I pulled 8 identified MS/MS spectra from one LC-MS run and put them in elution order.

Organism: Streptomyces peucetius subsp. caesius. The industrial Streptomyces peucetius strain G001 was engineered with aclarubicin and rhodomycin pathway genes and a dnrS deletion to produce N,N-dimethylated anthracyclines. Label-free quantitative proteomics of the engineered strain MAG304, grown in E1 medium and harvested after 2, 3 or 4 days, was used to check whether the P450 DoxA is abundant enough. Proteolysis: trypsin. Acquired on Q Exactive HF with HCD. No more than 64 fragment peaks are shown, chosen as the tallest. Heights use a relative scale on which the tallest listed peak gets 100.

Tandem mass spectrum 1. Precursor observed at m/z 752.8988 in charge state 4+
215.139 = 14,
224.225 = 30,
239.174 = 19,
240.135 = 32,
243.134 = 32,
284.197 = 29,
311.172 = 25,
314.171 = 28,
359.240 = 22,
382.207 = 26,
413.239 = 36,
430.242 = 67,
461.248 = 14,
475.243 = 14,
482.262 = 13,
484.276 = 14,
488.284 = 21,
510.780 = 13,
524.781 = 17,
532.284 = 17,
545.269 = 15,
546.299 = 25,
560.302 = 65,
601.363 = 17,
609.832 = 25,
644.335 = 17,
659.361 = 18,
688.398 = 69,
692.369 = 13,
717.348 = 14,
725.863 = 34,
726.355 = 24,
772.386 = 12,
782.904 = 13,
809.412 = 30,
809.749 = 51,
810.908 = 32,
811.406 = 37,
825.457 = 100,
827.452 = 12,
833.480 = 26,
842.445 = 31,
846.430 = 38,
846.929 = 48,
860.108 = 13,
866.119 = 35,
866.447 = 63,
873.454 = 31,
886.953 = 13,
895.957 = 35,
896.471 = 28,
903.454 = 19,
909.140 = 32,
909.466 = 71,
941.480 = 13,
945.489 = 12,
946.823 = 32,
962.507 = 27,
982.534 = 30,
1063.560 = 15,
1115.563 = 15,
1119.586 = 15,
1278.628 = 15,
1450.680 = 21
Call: AVLEAVGDRAHVVAGIGTNDTHHSIELAR (confident, 99%)
Fragment annotation: 825.457: y7, 688.398: y6, 560.302: b11++, 866.447: y25+++ 13C, 809.749: y23+++ 13C, 846.929: y16++ 13C, 846.430: y16++, 811.406: y15++ 13C, 413.239: b4, 895.957: y17++, 866.119: y25+++, 725.863: y13++, 909.140: y26+++, 243.134: internal-LE, 946.823: y27+++, 810.908: y15++, 842.445: y24+++, 809.412: y23+++, 982.534: b10, 284.197: b3, 314.171: internal-LEA, 962.507: y8, 609.832: b12++, 359.240: y3, 1450.680: y13, 488.284: y4, 659.361: b13++, 601.363: y5, 532.284: y9++, 1119.586: b11, 1063.560: y9, 215.139: internal-LE-CO, 475.243: internal-HHSI, 484.276: b5, 717.348: y13-NH3++, 886.953: y17-H2O++, 945.489: y18++

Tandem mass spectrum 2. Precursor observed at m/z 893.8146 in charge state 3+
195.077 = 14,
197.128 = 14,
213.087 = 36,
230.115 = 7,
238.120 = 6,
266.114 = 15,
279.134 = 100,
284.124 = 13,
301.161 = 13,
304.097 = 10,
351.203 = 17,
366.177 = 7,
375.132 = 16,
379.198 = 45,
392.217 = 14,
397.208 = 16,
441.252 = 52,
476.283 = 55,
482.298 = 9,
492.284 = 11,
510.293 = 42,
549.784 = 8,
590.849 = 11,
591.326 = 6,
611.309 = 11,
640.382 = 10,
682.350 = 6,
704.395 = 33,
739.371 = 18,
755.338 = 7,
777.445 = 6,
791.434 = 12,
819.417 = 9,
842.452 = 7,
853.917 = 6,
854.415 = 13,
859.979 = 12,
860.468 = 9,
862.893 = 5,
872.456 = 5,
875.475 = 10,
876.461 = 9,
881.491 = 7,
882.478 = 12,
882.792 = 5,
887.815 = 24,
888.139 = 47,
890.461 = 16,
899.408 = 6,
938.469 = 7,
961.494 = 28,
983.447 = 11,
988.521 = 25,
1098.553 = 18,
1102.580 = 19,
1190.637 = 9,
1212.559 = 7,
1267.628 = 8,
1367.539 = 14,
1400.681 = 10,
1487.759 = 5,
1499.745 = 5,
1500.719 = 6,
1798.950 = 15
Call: GSRPVRLDTVVVSSQHAADIDLTSR (fairly confident, 90%)
Protein: S-adenosylmethionine synthase (sam1, Q05H72)
Fragment annotation: 476.283: y4, 441.252: b8++, 888.139: p-NH3+++, 704.395: y6, 961.494: y9, 988.521: b19++, 887.815: p-H2O+++, 1102.580: b21++, 1098.553: y10, 890.461: y8, 1798.950: y17, 197.128: internal-PV, 301.161: b3, 859.979: b16++, 791.434: b15++, 590.849: b11++, 640.382: b12++, 1400.681: y13, 819.417: y7, 549.784: y10++, 881.491: b8, 872.456: y8-H2O, 1499.745: y14

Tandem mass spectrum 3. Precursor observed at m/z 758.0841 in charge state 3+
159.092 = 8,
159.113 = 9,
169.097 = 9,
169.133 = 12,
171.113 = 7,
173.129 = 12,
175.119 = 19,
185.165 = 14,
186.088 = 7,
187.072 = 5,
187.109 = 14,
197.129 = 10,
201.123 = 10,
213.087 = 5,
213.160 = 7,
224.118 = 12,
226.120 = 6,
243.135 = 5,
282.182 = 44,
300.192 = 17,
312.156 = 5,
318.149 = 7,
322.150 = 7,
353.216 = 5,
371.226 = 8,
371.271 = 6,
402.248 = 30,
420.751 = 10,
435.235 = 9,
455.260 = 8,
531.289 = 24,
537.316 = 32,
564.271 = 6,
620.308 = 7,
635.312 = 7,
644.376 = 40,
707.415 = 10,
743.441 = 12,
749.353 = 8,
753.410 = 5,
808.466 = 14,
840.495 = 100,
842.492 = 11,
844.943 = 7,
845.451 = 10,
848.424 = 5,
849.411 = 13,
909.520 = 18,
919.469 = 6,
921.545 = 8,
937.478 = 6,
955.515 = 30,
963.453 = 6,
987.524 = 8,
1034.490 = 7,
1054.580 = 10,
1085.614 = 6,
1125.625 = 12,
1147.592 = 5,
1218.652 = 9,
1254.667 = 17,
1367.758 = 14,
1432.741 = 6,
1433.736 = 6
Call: VSLVANPSHLEAVDPVLEGVAR (confident, 99%)
Protein: Multifunctional oxoglutarate decarboxylase/oxoglutarate dehydrogenase thiamine pyrophosphate-binding subunit/dihydrolipoyllysine-residue succinyltransferase subunit (OGH68_24680, A0ABY6IBF5)
Fragment annotation: 840.495: y8, 282.182: b3-H2O, 644.376: y6, 402.248: y4, 955.515: y9, 531.289: y5, 175.119: y1, 1254.667: y12, 300.192: b3, 1367.758: y13, 187.109: b2, 185.165: internal-LV-CO, 1125.625: y11, 169.133: internal-PV-CO, 173.129: internal-SL-CO, 743.441: y7, 201.123: internal-SL, 197.129: internal-PV, 420.751: y8++, 845.451: y16++ 13C, 1054.580: y10, 1218.652: b12, 169.097: b2-H2O, 159.113: a2, 435.235: internal-PSHL, 371.226: internal-SLVA, 213.160: internal-LV, 171.113: internal-VA, 635.312: internal-PSHLEA, 322.150: internal-PSH, 186.088: internal-AN, 844.943: y16++, 1433.736: b14 13C, 1432.741: b14, 937.478: y18++, 243.135: internal-LE, 187.072: internal-EG, 213.087: internal-DP, 1147.592: b11, 312.156: internal-VDP

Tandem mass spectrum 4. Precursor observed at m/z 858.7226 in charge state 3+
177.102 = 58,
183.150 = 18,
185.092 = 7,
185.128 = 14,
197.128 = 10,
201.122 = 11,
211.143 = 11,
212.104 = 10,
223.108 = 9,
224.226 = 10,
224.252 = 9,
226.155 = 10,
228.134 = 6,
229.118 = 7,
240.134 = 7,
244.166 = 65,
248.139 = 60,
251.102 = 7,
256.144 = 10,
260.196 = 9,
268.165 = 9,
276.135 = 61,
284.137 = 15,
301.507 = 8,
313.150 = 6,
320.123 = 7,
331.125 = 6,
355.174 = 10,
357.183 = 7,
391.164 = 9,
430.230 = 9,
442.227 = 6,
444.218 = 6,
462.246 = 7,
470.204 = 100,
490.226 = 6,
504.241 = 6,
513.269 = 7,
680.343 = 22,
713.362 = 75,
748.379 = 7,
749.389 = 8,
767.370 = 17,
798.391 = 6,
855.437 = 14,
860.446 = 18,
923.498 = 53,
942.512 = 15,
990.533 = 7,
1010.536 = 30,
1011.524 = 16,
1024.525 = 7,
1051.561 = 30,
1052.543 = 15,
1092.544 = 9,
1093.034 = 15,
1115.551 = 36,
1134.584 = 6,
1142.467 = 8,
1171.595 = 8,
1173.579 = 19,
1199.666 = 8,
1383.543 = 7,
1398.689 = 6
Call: ALDDDEGPNTGGMGAYSPLPWADPK (fairly confident, 90%)
Fragment annotation: 470.204: internal-PWAD, 713.362: y6, 244.166: y2, 923.498: y8, 1010.536: y9, 680.343: internal-PLPWAD, 1173.579: y10, 185.128: b2, 355.174: internal-PWA, 226.155: y2-H2O, 430.230: y4, 1142.467: b12, 462.246: y8++, 357.183: y6++, 1383.543: b15-H2O, 313.150: internal-PNT

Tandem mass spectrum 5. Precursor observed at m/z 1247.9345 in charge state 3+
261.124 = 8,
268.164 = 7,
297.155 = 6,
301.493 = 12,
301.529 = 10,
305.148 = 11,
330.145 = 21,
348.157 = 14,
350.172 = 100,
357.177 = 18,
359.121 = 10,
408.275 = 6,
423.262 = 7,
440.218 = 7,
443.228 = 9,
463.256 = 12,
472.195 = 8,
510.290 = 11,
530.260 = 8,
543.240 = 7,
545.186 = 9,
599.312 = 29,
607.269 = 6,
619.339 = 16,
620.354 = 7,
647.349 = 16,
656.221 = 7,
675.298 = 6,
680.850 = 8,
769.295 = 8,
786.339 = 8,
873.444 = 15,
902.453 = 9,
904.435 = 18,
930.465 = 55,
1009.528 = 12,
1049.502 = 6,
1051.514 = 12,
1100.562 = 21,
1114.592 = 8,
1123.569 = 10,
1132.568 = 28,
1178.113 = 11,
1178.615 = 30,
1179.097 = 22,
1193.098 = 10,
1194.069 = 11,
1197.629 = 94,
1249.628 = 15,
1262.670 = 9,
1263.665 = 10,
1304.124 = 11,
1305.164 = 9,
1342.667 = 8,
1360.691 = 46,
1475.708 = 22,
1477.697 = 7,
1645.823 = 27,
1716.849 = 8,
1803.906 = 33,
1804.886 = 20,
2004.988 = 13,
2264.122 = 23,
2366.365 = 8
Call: SYVLQDDEGQITEPYSISAGLDYPGIGPEHSYLK (fairly confident, 90%)
Protein: Tryptophan synthase beta chain (trpB, A0ABY6I3M5)
Fragment annotation: 350.172: b3, 1197.629: y11, 930.465: y8, 1360.691: y12, 1803.906: y17, 599.312: y11++, 1132.568: y21++, 1645.823: y15, 2264.122: y21, 1475.708: y13, 1100.562: y10, 330.145: internal-PYS-H2O, 357.177: internal-LQD, 647.349: y5, 873.444: y7, 348.157: internal-PYS, 463.256: b4, 510.290: y4, 359.121: internal-QDD, 1123.569: y21-H2O++, 902.453: y17++, 680.850: y12++, 1716.849: y16, 1342.667: y12-H2O, 261.124: internal-PY, 268.164: internal-PGI, 423.262: y3

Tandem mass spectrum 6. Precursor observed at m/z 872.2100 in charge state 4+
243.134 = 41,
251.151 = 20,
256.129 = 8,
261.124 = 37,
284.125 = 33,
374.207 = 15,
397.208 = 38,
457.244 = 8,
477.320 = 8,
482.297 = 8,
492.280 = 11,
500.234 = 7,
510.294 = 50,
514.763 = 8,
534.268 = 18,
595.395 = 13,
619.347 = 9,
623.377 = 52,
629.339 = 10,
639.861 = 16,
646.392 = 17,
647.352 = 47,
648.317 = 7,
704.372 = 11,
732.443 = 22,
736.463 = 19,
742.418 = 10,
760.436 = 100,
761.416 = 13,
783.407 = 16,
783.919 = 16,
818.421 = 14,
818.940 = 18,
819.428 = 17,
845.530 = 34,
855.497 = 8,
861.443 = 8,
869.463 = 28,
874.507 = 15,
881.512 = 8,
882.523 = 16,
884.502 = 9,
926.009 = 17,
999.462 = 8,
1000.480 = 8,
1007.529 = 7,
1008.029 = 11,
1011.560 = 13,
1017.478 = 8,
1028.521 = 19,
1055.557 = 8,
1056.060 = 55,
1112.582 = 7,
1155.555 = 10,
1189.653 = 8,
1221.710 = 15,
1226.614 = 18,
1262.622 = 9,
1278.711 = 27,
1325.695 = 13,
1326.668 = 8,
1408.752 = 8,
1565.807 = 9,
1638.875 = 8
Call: IELSSSTETSINLPYITASAEGPLHLDEKLTR (fairly confident, 90%)
Protein: Chaperone protein DnaK (dnaK, A0ABY6IB50)
Fragment annotation: 1056.060: y19++, 243.134: b2, 397.208: internal-EGPL, 284.125: internal-EGP, 869.463: y16++, 1278.711: y11, 818.940: y15++, 926.009: y17++, 646.392: y5, 783.407: y14++, 639.861: y11++, 874.507: y7, 1221.710: y10, 374.207: internal-LPY, 1011.560: y8, 761.416: y6, 1008.029: y18++ 13C, 704.372: y12++, 1565.807: y14, 1262.622: b12, 1017.478: b10-H2O, 1007.529: y18++, 1112.582: y20++

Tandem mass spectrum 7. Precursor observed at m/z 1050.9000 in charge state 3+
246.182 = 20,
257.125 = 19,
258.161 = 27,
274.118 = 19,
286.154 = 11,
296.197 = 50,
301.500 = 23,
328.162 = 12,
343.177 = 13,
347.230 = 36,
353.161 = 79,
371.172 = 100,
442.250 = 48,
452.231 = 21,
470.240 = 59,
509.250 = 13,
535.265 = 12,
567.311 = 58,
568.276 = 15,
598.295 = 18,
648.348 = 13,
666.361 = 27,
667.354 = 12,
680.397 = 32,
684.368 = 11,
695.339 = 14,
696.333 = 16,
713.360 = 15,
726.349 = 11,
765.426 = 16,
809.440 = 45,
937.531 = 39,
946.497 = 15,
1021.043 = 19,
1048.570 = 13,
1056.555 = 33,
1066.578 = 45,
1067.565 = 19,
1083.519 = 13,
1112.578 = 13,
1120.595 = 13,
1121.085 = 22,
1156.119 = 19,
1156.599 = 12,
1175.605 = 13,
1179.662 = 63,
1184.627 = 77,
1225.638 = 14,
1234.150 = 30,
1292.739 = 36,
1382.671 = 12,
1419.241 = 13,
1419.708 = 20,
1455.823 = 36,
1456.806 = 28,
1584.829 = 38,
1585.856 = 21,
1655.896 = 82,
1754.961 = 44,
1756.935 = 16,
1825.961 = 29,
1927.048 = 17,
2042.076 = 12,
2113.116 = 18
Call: LTVPSWVGAQANTAVAEYILEKELGYTVK (confident, 99%)
Protein: ABC transporter substrate-binding protein (OGH68_22465, A0ABY6IB75)
Fragment annotation: 371.172: internal-PSW, 1655.896: y14, 353.161: internal-PSW-H2O, 1184.627: y22++, 1179.662: y10, 470.240: internal-VPSW, 567.311: y5, 296.197: b3-H2O, 1066.578: y9, 809.440: y7, 1754.961: y15, 937.531: y8, 1584.829: y13, 347.230: y3, 1455.823: y12, 1292.739: y11, 1056.555: y19++, 680.397: y6, 1234.150: y23++, 1825.961: y16, 258.161: internal-WV-CO, 666.361: b6-H2O, 246.182: y2, 274.118: internal-SW, 257.125: internal-GAQ, 1021.043: y18++, 1156.119: y21++, 598.295: internal-PSWVGA, 1927.048: y17, 765.426: b7-H2O, 946.497: y26+++, 1225.638: y23-NH3++, 1175.605: y22-H2O++, 1048.570: y9-H2O, 343.177: internal-WVG, 1120.595: y20++, 1419.241: y26++, 328.162: internal-GAQA, 684.368: b6, 286.154: internal-WV

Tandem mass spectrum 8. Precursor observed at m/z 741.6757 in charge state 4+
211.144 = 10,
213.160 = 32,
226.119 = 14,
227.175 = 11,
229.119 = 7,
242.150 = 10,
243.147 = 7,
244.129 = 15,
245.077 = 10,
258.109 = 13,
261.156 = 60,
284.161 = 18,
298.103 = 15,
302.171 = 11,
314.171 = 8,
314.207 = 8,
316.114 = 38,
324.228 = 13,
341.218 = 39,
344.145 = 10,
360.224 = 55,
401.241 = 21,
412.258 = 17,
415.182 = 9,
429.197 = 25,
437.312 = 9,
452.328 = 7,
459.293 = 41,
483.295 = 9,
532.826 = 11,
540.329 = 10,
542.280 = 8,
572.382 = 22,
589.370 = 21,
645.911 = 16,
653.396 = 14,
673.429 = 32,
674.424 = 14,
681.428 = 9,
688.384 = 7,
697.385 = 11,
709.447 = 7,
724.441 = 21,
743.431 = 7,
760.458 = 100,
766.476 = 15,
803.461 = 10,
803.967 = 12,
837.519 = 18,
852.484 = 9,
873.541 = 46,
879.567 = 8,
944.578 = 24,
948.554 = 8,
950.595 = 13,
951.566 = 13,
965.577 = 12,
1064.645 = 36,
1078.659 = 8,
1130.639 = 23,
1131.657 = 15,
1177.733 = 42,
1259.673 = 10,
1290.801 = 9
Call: VIQAGGSKPLLIIAEDVEGEALSTLVVNK (confident, 99%)
Protein: Chaperonin GroEL (groL, A0ABY6IDB0)
Fragment annotation: 760.458: y7, 261.156: y2, 360.224: y3, 873.541: y8, 1177.733: b12, 459.293: y4, 341.218: b3, 316.114: internal-AED, 1064.645: b11, 213.160: b2, 673.429: y6, 429.197: internal-IAED, 944.578: y9, 1130.639: y11, 572.382: y5, 589.370: b12++, 401.241: internal-STLV, 284.161: internal-LST-H2O, 412.258: b4, 645.911: b13++, 298.103: internal-AED-H2O, 244.129: y2-NH3, 951.566: b10, 258.109: internal-GEA, 324.228: internal-PLL, 803.967: b16++ 13C, 532.826: b11++, 302.171: internal-LST, 227.175: internal-LL, 1259.673: y12, 245.077: internal-ED, 242.150: internal-IQ, 803.461: b16++, 211.144: internal-PL, 344.145: internal-EDV, 415.182: internal-AEDV, 1290.801: b13, 437.312: internal-PLLI, 681.428: b14++, 314.171: internal-IAE, 314.207: internal-TLV, 229.119: internal-VE, 243.147: y2-H2O, 743.431: y7-NH3